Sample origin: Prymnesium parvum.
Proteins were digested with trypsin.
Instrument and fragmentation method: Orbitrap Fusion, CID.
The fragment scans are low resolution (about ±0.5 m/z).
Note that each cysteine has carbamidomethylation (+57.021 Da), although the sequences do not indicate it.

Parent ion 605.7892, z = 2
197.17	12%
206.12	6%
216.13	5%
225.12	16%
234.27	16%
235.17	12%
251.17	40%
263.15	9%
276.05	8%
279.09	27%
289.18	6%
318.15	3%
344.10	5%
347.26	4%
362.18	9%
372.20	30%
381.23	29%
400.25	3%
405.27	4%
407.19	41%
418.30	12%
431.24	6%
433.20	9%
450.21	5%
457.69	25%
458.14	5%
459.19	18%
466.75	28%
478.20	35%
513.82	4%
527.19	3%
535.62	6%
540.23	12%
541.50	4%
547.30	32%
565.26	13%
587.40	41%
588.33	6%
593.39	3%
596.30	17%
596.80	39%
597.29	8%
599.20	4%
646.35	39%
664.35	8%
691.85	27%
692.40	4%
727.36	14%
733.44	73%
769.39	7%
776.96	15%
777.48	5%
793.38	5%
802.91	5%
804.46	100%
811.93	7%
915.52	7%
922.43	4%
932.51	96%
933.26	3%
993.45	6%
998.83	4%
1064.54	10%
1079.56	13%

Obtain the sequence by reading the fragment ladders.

The uncharged mass of the precursor at m/z 605.7892 (2+) is 1209.564 Da.

Beginning at water plus a proton (19.018), read the y ions from the C-terminus:
y? 289.18: +270.16 = possibly N + R (order not shown)
y? 418.30: +129.12 = E
y? 547.30: +129.00 = E
y? 646.35: +99.05 = V
y? 733.44: +87.09 = S
y? 804.46: +71.02 = A
y? 932.51: +128.05 = K/Q
y? 1079.56: +147.05 = F
Taking the last y ion from MH+ leaves 131.01 = M

b series, read from the N-terminus, beginning at a proton (1.007):
b2 279.09: +278.08 = possibly D + Y, or F + M, or M + M(+15.99) (order not shown)
b3 407.19: +128.10 = K/Q
b4 478.20: +71.01 = A
b5 565.26: +87.06 = S
b6 664.35: +99.09 = V
b7 793.38: +129.03 = E
b8 922.43: +129.05 = E
b9 993.45: +71.02 = A
b10 1064.54: +71.09 = A
From: last b ion; to: whole peptide (MH+ - H2O); difference: 128.02 = K/Q

Peptide: MFQASVEEAAK | calculated mass: 1209.570 Da. The steps do not tell K from Q, so the letters chosen there are not shown by the ladders.

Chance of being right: 99%
Fragment ions:
* 251.17 = a2
* 279.09 = b2
* 289.18 = y3
* 400.25 = y4-18
* 407.19 = b3
* 418.30 = y4
* 450.21 = a4
* 466.75 = y9^2+
* 478.20 = b4
* 540.23 = y10^2+
* 547.30 = y5
* 565.26 = b5
* 596.80 = precursor-18^2+
* 646.35 = y6
* 664.35 = b6
* 733.44 = y7
* 793.38 = b7
* 804.46 = y8
* 915.52 = y9-17
* 922.43 = b8
* 932.51 = y9
* 993.45 = b9
* 1064.54 = b10
* 1079.56 = y10